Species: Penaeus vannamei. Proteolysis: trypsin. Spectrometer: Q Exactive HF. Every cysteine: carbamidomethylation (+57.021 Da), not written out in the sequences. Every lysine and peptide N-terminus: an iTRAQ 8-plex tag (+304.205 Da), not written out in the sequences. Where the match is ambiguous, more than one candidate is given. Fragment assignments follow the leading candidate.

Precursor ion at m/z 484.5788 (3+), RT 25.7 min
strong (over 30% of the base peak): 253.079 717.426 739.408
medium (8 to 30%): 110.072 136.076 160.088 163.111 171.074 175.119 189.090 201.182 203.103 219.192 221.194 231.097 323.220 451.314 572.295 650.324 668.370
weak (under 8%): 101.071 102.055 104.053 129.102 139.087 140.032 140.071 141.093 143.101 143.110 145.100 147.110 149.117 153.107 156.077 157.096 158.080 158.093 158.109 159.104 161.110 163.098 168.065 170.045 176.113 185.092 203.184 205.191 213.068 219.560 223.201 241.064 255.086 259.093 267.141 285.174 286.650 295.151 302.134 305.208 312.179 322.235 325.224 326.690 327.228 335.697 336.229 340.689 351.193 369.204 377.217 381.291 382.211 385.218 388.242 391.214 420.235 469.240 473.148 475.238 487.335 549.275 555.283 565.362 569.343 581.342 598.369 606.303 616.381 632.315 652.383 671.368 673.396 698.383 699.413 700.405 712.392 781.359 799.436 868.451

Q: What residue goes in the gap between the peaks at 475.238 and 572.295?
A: Gap of 97.057 observed, consistent with residue mass 97.053 for proline (P).

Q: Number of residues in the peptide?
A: A total of 9 residues.

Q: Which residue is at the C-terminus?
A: The residue is arginine (R).

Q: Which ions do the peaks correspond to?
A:
y1: 175.119
y2: 312.179
y3: 475.238
y4: 572.295
y4++: 286.650
y5: 671.368
b1: 420.235
b2: 549.275
b3: 650.324
b4: 781.359
y1-NH3: 158.093
y2-NH3: 295.151
b3-H2O: 632.315
imm(E): 102.055
imm(M): 104.053
imm(H): 110.072
imm(Y): 136.076

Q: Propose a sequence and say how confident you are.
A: DETMVPYHR (0.99)

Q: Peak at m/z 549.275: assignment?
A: The signal at m/z 549.275 is annotated b2: the first 2 residues (DE), charge 1+.